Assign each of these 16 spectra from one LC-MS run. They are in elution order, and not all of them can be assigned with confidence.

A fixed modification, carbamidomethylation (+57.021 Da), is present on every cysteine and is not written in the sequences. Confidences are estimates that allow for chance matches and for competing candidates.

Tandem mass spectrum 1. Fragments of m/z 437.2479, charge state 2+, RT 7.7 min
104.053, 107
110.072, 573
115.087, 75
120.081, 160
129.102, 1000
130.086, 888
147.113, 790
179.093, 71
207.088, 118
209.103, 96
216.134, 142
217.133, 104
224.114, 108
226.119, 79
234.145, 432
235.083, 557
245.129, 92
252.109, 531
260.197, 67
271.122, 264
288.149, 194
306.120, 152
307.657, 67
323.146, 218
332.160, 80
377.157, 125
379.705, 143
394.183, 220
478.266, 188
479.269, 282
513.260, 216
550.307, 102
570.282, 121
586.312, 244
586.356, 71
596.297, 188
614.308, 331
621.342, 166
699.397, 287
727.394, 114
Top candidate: LGAHDNLK[Label:13C(6)]
Posterior probability: 30%
Alternatives: -
Measured neutral mass: 872.481 Da
Assignments: imm(H) at 110.072, y(4)-17 at 478.266

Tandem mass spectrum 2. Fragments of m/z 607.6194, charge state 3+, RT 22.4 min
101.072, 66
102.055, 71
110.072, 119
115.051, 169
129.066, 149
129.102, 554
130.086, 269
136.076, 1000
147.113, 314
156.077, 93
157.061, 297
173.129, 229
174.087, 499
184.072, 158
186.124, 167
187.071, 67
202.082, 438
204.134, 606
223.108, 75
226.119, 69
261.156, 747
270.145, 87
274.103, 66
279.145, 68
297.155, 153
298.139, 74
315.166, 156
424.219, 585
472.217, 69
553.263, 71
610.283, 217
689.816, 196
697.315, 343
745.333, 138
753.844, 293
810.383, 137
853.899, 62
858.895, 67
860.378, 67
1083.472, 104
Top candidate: NSIQSRTSSYSGEYGGK
Posterior probability: 99%
Alternatives: -
Elemental formula: C75H117N23O30
Bonds covered: 12 of 16
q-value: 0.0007
From protein: Zymogen granule membrane protein 16 (Zg16, Q8K0C5)
Organism: Mus musculus
Measured neutral mass: 1819.836 Da
Assignments: imm(Q) at 101.072, imm(E) at 102.055, internal GG at 115.051, y(1)-18 at 129.102, y(1)-17 at 130.086, imm(Y) at 136.076, y(1) at 147.113, a(2) at 174.087, b(2)-18 at 184.072, y(2)-18 at 186.124, internal GE at 187.071, b(2) at 202.082, y(2) at 204.134, y(3) at 261.156, internal SGE at 274.103, b(3)-18 at 297.155, b(3)-17 at 298.139, b(3) at 315.166, y(4) at 424.219, y(5) at 553.263, y(6) at 610.283, y(13)^2 at 689.816, y(7) at 697.315, y(14)-17^2 at 745.333, y(14)^2 at 753.844, y(15)^2 at 810.383, y(16)^2 at 853.899, y(8) at 860.378

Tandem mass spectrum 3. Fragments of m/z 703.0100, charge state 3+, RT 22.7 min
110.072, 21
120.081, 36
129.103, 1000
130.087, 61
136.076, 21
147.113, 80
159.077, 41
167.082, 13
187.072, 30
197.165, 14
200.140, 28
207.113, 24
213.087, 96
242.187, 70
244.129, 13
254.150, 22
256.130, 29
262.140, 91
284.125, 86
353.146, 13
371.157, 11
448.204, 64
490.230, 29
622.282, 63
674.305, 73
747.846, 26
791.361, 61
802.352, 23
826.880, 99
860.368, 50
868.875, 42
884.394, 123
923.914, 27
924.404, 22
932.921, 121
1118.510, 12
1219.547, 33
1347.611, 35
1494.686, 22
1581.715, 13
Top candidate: LKPN[Deamidated]ASFGATSSRNPEGEDK isolated at M+1
Posterior probability: 90%
Alternatives: -
Elemental formula: C88H140N26O34
Bonds covered: 12 of 19
From protein: Protein-glutamine gamma-glutamyltransferase E (Tgm3, Q08189)
Organism: Mus musculus
Measured neutral mass: 2106.008 Da (M+1 peak)
Assignments: imm(F) at 120.081, y(1)-18 at 129.103, y(1)-17 at 130.087, y(1) at 147.113, internal AS at 159.077, internal N[Deamidated]A at 187.072, internal PN[Deamidated] at 213.087, b(2) at 242.187, y(2)-18 at 244.129, b(5)-18^2 at 254.150, y(2) at 262.140, internal PN[Deamidated]A at 284.125, internal PN[Deamidated]AS at 371.157, y(4) at 448.204, y(18)^3 at 622.282, y(6) at 674.305, y(14)^2 at 747.846, y(15)^2 at 791.361, y(16)^2 at 826.880, y(17)^2 at 884.394, y(18)-18^2 at 923.914, y(18)-17^2 at 924.404, y(18)^2 at 932.921, y(10) at 1118.510, y(11) at 1219.547, y(13) at 1347.611, y(14) at 1494.686, y(15) at 1581.715

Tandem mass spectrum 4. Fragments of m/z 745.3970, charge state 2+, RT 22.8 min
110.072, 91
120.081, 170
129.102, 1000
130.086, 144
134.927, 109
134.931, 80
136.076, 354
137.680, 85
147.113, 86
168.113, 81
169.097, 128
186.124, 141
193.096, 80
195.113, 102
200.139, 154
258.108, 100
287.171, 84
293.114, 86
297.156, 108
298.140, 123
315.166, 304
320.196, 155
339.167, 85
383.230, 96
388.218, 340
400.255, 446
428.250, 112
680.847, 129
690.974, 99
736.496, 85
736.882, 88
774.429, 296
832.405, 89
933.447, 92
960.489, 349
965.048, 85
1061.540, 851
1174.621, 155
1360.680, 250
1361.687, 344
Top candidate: KGEITGEVRMPSGK isolated at M+1
Posterior probability: 70%
Alternatives: KGELTGEVRMPSGK isolated at M+1, probability 30%
Measured neutral mass: 1488.779 Da (M+1 peak)
Assignments for the first candidate: y(1)-18 at 129.102, y(1)-17 at 130.086, y(1) at 147.113, b(2)-18 at 168.113, b(2)-17 at 169.097, b(2) at 186.124, a(3) at 287.171, b(3)-18 at 297.156, b(3)-17 at 298.140, b(3) at 315.166, y(4) at 388.218, a(4) at 400.255, b(4) at 428.250, y(13)^2 at 680.847, y(7) at 774.429, y(9) at 960.489, y(10) at 1061.540, y(11) at 1174.621, y(13) at 1360.680, y(13) isotope at 1361.687

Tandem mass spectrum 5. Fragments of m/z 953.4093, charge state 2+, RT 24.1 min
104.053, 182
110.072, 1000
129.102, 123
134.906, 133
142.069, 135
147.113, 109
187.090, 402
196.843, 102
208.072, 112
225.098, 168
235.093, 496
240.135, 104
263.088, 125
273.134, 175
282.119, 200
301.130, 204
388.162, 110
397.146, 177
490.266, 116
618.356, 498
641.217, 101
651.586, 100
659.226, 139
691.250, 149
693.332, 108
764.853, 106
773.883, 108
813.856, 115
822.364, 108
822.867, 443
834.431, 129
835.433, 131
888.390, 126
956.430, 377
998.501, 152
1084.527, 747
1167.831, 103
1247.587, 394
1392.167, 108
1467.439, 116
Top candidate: MMN[Deamidated]GSHYSYSESRVEK
Posterior probability: 90%
Alternatives: -
Elemental formula: C79H120N22O29S2
Bonds covered: 7 of 15
From protein: Parkinson disease protein 7 homolog (Park7, Q99LX0)
Organism: Mus musculus
Measured neutral mass: 1904.804 Da
Assignments: imm(M) at 104.053, imm(H) at 110.072, y(1)-18 at 129.102, y(1) at 147.113, internal SH at 225.098, a(2) at 235.093, b(2) at 263.088, internal HY-28 at 273.134, internal GSH at 282.119, internal HY at 301.130, internal SHY at 388.162, internal N[Deamidated]GSH at 397.146, y(5) at 618.356, b(6)-18 at 641.217, b(6) at 659.226, y(13)^2 at 764.853, y(14)-17^2 at 813.856, y(14)^2 at 822.364, y(7) at 834.431, y(7) isotope at 835.433, y(9) at 1084.527, y(10) at 1247.587

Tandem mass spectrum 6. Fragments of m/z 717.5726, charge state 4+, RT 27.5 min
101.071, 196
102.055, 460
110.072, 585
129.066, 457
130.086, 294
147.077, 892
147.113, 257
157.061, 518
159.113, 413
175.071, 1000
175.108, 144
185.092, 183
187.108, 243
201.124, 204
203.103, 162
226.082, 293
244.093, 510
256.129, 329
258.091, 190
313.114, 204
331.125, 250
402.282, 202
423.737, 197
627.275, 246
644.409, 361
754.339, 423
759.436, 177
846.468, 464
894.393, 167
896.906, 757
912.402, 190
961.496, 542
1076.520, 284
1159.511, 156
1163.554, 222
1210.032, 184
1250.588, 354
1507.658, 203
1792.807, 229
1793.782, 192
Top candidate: SSSSVTTSEAHPSTPCSSDDSDLERVK isolated at M+1
Posterior probability: 99%
Alternatives: -
Elemental formula: C113H184N34O51S
Bonds covered: 14 of 26
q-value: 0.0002
From protein: Vasodilator-stimulated phosphoprotein (Vasp, P70460)
Organism: Mus musculus
Measured neutral mass: 2866.261 Da (M+1 peak)
Assignments: imm(E) at 102.055, imm(H) at 110.072, y(1)-17 at 130.086, a(2) at 147.077, y(1) at 147.113, b(2)-18 at 157.061, internal SV-28 at 159.113, b(2) at 175.071, internal TT-28 at 175.108, internal PS at 185.092, internal SV at 187.108, internal VT at 201.124, internal TT at 203.103, b(3)-18 at 244.093, internal PC at 258.091, b(4)-18 at 331.125, y(3) at 402.282, y(7)^2 at 423.737, y(5) at 644.409, y(13)^2 at 754.339, y(6) at 759.436, y(7) at 846.468, y(16)^2 at 896.906, y(8) at 961.496, y(9) at 1076.520, y(21)^2 at 1159.511, y(10) at 1163.554, y(22)^2 at 1210.032, y(11) at 1250.588, y(13) at 1507.658, y(16) at 1792.807

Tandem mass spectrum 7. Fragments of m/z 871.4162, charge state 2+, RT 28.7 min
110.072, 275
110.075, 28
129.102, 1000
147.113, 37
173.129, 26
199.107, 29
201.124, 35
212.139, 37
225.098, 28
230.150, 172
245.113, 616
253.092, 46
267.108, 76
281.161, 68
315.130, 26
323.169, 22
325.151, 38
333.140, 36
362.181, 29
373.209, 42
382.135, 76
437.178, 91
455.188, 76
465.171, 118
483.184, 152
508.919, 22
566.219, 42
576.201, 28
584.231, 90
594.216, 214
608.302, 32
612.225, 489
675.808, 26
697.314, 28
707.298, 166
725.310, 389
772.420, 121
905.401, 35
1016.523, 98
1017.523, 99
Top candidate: ETDHEIPTISGSTKPE isolated at M+1
Posterior probability: 85%
Alternatives: -
Elemental formula: C73H117N19O30
Bonds covered: 5 of 15
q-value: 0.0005
From protein: Sodium- and chloride-dependent neutral and basic amino acid transporter B(0+) (Slc6a14, Q9JMA9)
Organism: Mus musculus
Measured neutral mass: 1740.818 Da (M+1 peak)
Assignments: imm(H) at 110.072, internal IS-28 at 173.129, internal PT at 199.107, internal IS at 201.124, internal TK-18 at 212.139, internal DH-28 at 225.098, internal TK at 230.150, y(2) at 245.113, internal DH at 253.092, internal HE at 267.108, internal SGST at 333.140, y(3) at 373.209, internal DHE at 382.135, a(4) at 455.188, b(4)-18 at 465.171, b(4) at 483.184, a(5) at 584.231, b(5)-18 at 594.216, b(5) at 612.225, b(13)-18^2 at 675.808, a(6) at 697.314, b(6)-18 at 707.298, b(6) at 725.310, b(8)-18 at 905.401, y(10) at 1016.523, y(10) isotope at 1017.523

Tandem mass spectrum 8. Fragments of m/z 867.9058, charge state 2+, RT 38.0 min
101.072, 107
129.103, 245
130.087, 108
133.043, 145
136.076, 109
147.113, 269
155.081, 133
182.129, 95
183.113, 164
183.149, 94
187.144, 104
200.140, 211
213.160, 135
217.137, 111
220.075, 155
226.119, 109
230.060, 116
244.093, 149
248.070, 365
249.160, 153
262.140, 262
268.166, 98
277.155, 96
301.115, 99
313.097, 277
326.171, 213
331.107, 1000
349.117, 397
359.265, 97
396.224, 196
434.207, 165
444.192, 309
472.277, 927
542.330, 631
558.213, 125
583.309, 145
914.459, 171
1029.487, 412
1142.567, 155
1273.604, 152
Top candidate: CSTIMIN[Deamidated]GQEQPLDK
Posterior probability: 99%
Alternatives: -
Elemental formula: C71H119N19O27S2
Bonds covered: 9 of 14
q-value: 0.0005
From protein: Potassium-transporting ATPase alpha chain 2 (Atp12a, Q9Z1W8)
Organism: Mus musculus
Measured neutral mass: 1733.797 Da
Assignments: imm(Q) at 101.072, y(1)-18 at 129.103, y(1)-17 at 130.087, a(1) at 133.043, y(1) at 147.113, a(2) at 220.075, internal QP at 226.119, b(2)-18 at 230.060, b(2) at 248.070, y(2) at 262.140, internal N[Deamidated]GQ at 301.115, internal PLD at 326.171, b(3)-18 at 331.107, b(3) at 349.117, b(4)-18 at 444.192, y(4) at 472.277, y(5)-17 at 583.309, y(8) at 914.459, y(9) at 1029.487, y(10) at 1142.567, y(11) at 1273.604

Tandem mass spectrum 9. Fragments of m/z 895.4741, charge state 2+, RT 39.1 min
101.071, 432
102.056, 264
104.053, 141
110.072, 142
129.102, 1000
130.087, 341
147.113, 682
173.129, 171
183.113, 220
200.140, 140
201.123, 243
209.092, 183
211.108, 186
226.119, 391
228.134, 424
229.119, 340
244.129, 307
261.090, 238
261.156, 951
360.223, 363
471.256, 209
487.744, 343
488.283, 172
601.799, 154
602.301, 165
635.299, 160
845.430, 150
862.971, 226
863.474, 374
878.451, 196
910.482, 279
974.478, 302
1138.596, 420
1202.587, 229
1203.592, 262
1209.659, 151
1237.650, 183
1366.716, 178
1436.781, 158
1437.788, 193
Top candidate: TVRMM[Oxidation]PIEVEVQVNK isolated at M+1
Posterior probability: 60%
Alternatives: TVRM[Oxidation]MPIEVEVQVNK isolated at M+1, probability 40%
Measured neutral mass: 1788.934 Da (M+1 peak)
Assignments for the first candidate: imm(Q) at 101.071, imm(E) at 102.056, imm(M) at 104.053, y(1)-18 at 129.102, y(1)-17 at 130.087, y(1) at 147.113, a(2) at 173.129, b(2)-18 at 183.113, internal VQ-28 at 200.140, b(2) at 201.123, internal EV-18 at 211.108, internal VQ at 228.134, internal EV at 229.119, y(2)-17 at 244.129, y(2) at 261.156, y(3) at 360.223, y(4)-17 at 471.256, b(8)^2 at 487.744, y(4) at 488.283, b(10)^2 at 601.799, b(10)^2 isotope at 602.301, b(5) at 635.299, b(7) at 845.430, prec-64^2 at 862.971, prec-64^2 isotope at 863.474, b(8)-64 at 910.482, b(8) at 974.478, b(10)-64 at 1138.596, b(10) at 1202.587, b(10) isotope at 1203.592

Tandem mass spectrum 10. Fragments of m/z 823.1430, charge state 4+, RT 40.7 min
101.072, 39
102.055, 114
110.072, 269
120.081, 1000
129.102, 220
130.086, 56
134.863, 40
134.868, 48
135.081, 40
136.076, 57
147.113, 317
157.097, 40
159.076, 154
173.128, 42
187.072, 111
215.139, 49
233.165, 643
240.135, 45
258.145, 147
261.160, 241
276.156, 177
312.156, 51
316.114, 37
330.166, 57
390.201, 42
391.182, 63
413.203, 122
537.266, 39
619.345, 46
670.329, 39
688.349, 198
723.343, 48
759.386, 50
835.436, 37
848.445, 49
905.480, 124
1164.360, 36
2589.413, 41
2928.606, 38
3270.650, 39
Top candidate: FLENYDAIRVTHETSAHEGQTEAPSIDEK isolated at M+2
Posterior probability: 90%
Alternatives: -
Elemental formula: C141H215N39O52
Bonds covered: 7 of 28
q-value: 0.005
From protein: Ubiquitin carboxyl-terminal hydrolase isozyme L3 (Uchl3, Q9JKB1)
Organism: Mus musculus
Measured neutral mass: 3288.543 Da (M+2 peak)
Assignments: imm(Q) at 101.072, imm(E) at 102.055, imm(H) at 110.072, imm(F) at 120.081, y(1)-18 at 129.102, y(1)-17 at 130.086, imm(Y) at 136.076, y(1) at 147.113, internal SA at 159.076, internal DA at 187.072, a(2) at 233.165, y(2)-18 at 258.145, b(2) at 261.160, y(2) at 276.156, b(3) at 390.201, y(3) at 391.182, internal PSID at 413.203, y(6) at 688.349, y(7) at 759.386

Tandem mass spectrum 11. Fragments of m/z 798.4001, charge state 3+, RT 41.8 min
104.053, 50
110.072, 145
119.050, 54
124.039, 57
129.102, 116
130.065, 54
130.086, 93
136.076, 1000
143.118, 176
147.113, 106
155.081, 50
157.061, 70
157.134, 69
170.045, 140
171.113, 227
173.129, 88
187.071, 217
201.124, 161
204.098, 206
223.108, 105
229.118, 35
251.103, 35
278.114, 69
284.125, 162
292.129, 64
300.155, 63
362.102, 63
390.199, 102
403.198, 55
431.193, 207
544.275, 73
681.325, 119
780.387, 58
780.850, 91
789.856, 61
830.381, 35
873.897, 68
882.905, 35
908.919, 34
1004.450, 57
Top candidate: VAIDLGYRHIDCAQVYQNEK isolated at M+1
Posterior probability: 75%
Alternatives: -
Measured neutral mass: 2392.178 Da (M+1 peak)
Assignments: imm(H) at 110.072, y(1)-18 at 129.102, y(1)-17 at 130.086, imm(Y) at 136.076, a(2) at 143.118, y(1) at 147.113, b(2) at 171.113, internal ID-28 at 201.124, internal ID at 229.118, internal YQ at 292.129, internal AID at 300.155, y(3) at 390.199, y(5) at 681.325, y(6) at 780.387

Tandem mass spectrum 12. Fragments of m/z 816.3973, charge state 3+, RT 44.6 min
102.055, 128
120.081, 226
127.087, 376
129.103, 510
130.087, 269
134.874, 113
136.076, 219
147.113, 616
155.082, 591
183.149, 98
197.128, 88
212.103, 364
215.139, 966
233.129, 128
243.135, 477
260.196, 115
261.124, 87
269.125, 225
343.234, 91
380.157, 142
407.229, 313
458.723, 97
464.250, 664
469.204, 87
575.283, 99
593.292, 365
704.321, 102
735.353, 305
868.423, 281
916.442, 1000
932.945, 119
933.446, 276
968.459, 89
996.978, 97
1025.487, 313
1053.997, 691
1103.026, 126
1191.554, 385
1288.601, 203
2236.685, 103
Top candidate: LEPGGGAEAQAVRYMPPEEGPYK isolated at M+1
Posterior probability: 99%
Alternatives: -
Elemental formula: C108H164N28O35S
Bonds covered: 12 of 22
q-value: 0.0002
From protein: Filamin-C (Flnc, Q8VHX6)
Organism: Mus musculus
Measured neutral mass: 2446.170 Da (M+1 peak)
Assignments: imm(E) at 102.055, internal PG-28 at 127.087, y(1)-18 at 129.103, y(1)-17 at 130.087, imm(Y) at 136.076, y(1) at 147.113, internal PG at 155.082, internal PGG at 212.103, a(2) at 215.139, internal PY-28 at 233.129, b(2) at 243.135, internal PY at 261.124, internal PGGG at 269.125, y(3) at 407.229, y(8)^2 at 458.723, y(4) at 464.250, internal PGGGAE at 469.204, y(5)-18 at 575.283, y(5) at 593.292, y(6)-18 at 704.321, y(21)^3 at 735.353, y(15)^2 at 868.423, y(8) at 916.442, y(16)^2 at 932.945, y(16)^2 isotope at 933.446, y(17)^2 at 968.459, y(18)^2 at 996.978, y(19)^2 at 1025.487, y(20)^2 at 1053.997

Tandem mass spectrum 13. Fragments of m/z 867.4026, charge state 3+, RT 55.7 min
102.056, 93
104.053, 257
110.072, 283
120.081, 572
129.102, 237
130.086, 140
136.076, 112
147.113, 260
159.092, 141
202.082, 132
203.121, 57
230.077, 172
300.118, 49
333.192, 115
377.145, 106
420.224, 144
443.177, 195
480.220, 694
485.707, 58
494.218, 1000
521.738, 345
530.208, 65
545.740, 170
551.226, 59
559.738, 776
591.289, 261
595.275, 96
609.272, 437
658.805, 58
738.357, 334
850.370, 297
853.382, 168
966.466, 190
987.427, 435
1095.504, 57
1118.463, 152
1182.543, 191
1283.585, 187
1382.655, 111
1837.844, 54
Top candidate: NDFTTRDHMVVTSELDFGNSWK isolated at M+1
Posterior probability: 99%
Alternatives: -
Elemental formula: C113H167N31O38S
Bonds covered: 16 of 21
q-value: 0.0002
From protein: Mucin-2 (Muc2, Q80Z19)
Organism: Mus musculus
Measured neutral mass: 2599.186 Da (M+1 peak)
Assignments: imm(E) at 102.056, imm(M) at 104.053, imm(H) at 110.072, imm(F) at 120.081, y(1)-18 at 129.102, y(1)-17 at 130.086, y(1) at 147.113, imm(W) at 159.092, a(2) at 202.082, b(2) at 230.077, y(2) at 333.192, b(3) at 377.145, y(3) at 420.224, b(8)-17^2 at 485.707, b(8)^2 at 494.218, b(9)-17^2 at 551.226, b(9)^2 at 559.738, y(5) at 591.289, b(10)^2 at 609.272, b(11)^2 at 658.805, y(6) at 738.357, b(7) at 850.370, y(7) at 853.382, y(8) at 966.466, b(8) at 987.427, y(9) at 1095.504, b(9) at 1118.463, y(10) at 1182.543, y(11) at 1283.585, y(12) at 1382.655

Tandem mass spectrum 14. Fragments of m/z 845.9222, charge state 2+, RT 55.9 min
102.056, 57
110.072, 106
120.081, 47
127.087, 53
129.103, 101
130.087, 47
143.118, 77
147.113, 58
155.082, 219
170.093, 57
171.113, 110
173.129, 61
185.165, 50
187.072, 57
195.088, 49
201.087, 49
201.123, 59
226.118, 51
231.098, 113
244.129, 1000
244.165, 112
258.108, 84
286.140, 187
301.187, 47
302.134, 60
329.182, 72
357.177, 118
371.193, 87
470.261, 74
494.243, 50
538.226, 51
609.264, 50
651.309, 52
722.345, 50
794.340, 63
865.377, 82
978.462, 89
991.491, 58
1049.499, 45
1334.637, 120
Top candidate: VADALANAAGHLDDLPGA
Posterior probability: 90%
Alternatives: -
Elemental formula: C72H115N21O26
Bonds covered: 7 of 17
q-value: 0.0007
Measured neutral mass: 1689.830 Da
Assignments: imm(H) at 110.072, internal PG-28 at 127.087, a(2) at 143.118, internal PG at 155.082, b(2) at 171.113, internal AD at 187.072, internal GH at 195.088, y(3)-18 at 226.118, y(3) at 244.129, internal ADA at 258.108, b(3) at 286.140, a(4) at 329.182, b(4) at 357.177, internal ADAL at 371.193, b(5) at 470.261, b(11) at 991.491, b(14) at 1334.637

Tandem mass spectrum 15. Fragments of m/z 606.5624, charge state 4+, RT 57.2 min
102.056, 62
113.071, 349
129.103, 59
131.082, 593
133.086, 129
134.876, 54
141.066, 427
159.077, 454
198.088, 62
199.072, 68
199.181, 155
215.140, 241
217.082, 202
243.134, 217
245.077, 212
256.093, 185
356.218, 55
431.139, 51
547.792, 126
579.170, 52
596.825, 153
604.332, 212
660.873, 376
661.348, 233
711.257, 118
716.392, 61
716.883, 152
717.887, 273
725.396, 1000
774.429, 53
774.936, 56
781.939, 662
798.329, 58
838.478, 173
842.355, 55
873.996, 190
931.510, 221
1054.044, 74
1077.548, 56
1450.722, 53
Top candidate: GTGTDEDALIEILTTRSSRQMK isolated at M+1
Posterior probability: 90%
Alternatives: -
Elemental formula: C99H172N30O38S
Bonds covered: 9 of 21
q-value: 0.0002
From protein: Annexin A3 (Anxa3, O35639)
Organism: Mus musculus
Measured neutral mass: 2422.220 Da (M+1 peak)
Assignments: imm(E) at 102.056, y(1)-18 at 129.103, a(2) at 131.082, b(2)-18 at 141.066, b(2) at 159.077, b(3)-18 at 198.088, internal TD-18 at 199.072, internal LT at 215.140, internal TD at 217.082, internal IE at 243.134, internal DE at 245.077, internal LIE at 356.218, internal DEDA at 431.139, y(9)^2 at 547.792, y(10)^2 at 604.332, y(11)^2 at 660.873, y(12)-18^2 at 716.392, y(12)-17^2 at 716.883, y(12)^2 at 725.396, y(13)^2 at 781.939, y(14)^2 at 838.478, b(9)-18 at 842.355, y(15)^2 at 873.996, y(16)^2 at 931.510, y(9)-17 at 1077.548

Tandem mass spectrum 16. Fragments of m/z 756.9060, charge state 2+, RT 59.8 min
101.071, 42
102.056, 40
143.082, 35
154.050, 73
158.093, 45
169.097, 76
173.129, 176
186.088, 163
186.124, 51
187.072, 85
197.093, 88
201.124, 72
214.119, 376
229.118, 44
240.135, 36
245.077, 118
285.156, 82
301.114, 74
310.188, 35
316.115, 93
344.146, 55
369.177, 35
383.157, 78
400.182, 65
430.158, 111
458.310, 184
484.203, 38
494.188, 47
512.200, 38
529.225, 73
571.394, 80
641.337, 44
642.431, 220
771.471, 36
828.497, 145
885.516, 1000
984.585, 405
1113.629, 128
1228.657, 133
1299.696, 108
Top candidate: VNADEVGGEALGRLL
Posterior probability: 99%
Alternatives: -
Elemental formula: C64H109N19O23
Bonds covered: 10 of 14
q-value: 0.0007
Measured neutral mass: 1511.797 Da
Assignments: imm(E) at 102.056, internal NA-28 at 158.093, internal NA at 186.088, a(2) at 186.124, internal AD at 187.072, b(2)-17 at 197.093, internal EV-28 at 201.124, b(2) at 214.119, internal EV at 229.118, internal DE at 245.077, b(3) at 285.156, internal NAD at 301.114, internal ADE at 316.115, internal DEV at 344.146, b(4)-17 at 383.157, b(4) at 400.182, internal NADE at 430.158, y(4) at 458.310, b(5)-17 at 512.200, b(5) at 529.225, y(5) at 571.394, y(6) at 642.431, y(7) at 771.471, y(8) at 828.497, y(9) at 885.516, y(10) at 984.585, y(11) at 1113.629, y(12) at 1228.657, y(13) at 1299.696

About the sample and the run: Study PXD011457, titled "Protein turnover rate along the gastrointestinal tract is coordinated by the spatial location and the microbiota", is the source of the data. The sample comes from Mus musculus. Sample conditions: treatment: germ-free. The proteins were cleaved with trypsin. Fragmentation technique: HCD.